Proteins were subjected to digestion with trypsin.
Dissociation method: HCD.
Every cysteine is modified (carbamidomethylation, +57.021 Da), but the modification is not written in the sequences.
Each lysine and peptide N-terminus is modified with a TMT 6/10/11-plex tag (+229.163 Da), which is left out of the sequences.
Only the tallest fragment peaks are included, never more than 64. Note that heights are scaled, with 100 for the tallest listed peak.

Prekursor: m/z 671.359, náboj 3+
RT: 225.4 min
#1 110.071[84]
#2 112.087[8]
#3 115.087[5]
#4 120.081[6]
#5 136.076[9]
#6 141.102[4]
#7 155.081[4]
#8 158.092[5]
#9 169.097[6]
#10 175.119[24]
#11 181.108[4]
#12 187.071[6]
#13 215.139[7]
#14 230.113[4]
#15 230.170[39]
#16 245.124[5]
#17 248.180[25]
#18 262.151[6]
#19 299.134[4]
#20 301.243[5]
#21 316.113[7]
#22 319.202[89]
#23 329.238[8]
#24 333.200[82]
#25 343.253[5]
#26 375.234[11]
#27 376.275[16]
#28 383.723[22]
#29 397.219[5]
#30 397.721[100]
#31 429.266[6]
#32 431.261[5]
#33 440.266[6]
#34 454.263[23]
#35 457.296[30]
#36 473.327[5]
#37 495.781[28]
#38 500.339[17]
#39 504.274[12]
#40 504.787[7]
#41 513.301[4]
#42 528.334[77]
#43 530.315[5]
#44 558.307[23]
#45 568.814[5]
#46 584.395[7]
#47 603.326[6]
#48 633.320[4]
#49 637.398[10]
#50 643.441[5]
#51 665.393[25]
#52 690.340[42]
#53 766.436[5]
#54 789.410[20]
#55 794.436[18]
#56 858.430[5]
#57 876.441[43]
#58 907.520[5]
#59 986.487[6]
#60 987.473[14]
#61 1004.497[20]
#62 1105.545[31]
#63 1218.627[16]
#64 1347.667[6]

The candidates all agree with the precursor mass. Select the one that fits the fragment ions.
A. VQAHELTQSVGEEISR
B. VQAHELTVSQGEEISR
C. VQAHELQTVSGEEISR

Which one? A, VQAHELTQSVGEEISR.

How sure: 0.99
Explained peaks: b5++ = 397.721, imm. H = 110.071, b4++ = 333.200, b3 = 528.334, y8 = 876.441, y6 = 690.340, whole tag = 230.170, y10 = 1105.545, b2 = 457.296, b7-H2O++ = 495.781, b4 = 665.393, y1 = 175.119, b6++ = 454.263, y9 = 1004.497, y7 = 789.410, b5 = 794.436, a3 = 500.339, y11 = 1218.627, y9-NH3 = 987.473, y4 = 504.274, y3 = 375.234, a4 = 637.398, b1 = 329.238, imm. R-NH3 = 112.087, int(LT) = 215.139, int(GEE) = 316.113, b7++ = 504.787, y9-H2O = 986.487, int(GE) = 187.071, b9-H2O++ = 603.326, y2 = 262.151, b2-NH3 = 440.266, y12 = 1347.667, b6 = 907.520, y2-NH3 = 245.124, y1-NH3 = 158.092, a5 = 766.436, b8++ = 568.814, a1 = 301.243, y8-H2O = 858.430, y5 = 633.320, int(TQ) = 230.113